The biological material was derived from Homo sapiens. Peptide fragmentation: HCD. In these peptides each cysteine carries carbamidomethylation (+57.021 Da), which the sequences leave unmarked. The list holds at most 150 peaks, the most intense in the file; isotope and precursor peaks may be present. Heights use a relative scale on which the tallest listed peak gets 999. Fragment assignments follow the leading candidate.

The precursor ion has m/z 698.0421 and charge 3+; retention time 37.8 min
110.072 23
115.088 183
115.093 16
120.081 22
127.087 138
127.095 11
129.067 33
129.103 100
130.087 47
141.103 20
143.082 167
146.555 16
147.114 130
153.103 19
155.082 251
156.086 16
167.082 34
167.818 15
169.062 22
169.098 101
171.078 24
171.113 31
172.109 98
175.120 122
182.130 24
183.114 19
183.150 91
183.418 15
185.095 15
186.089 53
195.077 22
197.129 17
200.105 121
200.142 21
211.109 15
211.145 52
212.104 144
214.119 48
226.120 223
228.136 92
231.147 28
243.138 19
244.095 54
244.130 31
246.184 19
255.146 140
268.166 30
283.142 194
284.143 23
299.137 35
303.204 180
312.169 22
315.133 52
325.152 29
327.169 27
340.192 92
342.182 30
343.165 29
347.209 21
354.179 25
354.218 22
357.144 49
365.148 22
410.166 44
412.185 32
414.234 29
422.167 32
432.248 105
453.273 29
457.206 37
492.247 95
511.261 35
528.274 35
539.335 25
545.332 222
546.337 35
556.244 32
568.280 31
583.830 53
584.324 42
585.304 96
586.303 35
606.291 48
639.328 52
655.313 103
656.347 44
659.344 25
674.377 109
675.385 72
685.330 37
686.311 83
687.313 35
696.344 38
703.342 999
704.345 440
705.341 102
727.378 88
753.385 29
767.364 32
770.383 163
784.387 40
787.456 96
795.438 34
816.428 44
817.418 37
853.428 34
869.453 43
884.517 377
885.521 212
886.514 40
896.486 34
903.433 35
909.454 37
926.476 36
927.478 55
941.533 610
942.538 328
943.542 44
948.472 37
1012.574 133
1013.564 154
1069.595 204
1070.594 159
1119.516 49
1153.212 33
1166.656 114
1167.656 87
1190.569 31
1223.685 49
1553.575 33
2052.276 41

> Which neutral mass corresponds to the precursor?
2091.104 Da, obtained as 3 × (m/z − 1.00728).

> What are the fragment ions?
115.088 is a2+, 129.103 is y1-H2O+, 130.087 is y1-NH3+, 143.082 is b2+, 147.114 is y1+, 186.089 is internal GAG, 212.104 is internal GPG, 214.119 is b3+, 226.120 is internal PGA, 246.184 is y2+, 268.166 is internal GPL, 283.142 is internal GPGA, 284.143 is internal GPGA 13C, 303.204 is y3+, 315.133 is internal AQD, 325.152 is b4-NH3+, 340.192 is internal PLE, 342.182 is b4+, 414.234 is y4-H2O+, 432.248 is y4+, 453.273 is internal PLEL, 457.206 is b5+, 545.332 is y5+, 546.337 is y5+ 13C, 568.280 is b6-NH3+, 583.830 is y12++, 585.304 is b6+, 586.303 is b6+ 13C, 674.377 is y6+, 675.385 is y6+ 13C, 770.383 is b8+, 787.456 is y7+, 869.453 is b9+, 884.517 is y8+, 885.521 is y8+ 13C, 909.454 is b10-NH3+, 926.476 is b10+, 941.533 is y9+, 942.538 is y9+ 13C, 943.542 is y9+ 13C2, 1012.574 is y10+, 1069.595 is y11+, 1070.594 is y11+ 13C, 1166.656 is y12+, 1167.656 is y12+ 13C

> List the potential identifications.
{"AAAQDKGQVGPGAGPLELEGVK": "99%"}

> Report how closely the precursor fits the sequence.
The calculated m/z comes out at 698.0393, for an error of +4.0 ppm.

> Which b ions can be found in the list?
b2, b3, b4, b5, b6, b8, b9 and b10.

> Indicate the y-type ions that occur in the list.
y1, y2, y3, y4, y5, y6, y7, y8, y9, y10, y11 and y12.

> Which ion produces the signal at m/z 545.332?
The peak at m/z 545.332 is y5+: the last 5 residues (LEGVK), charge 1+.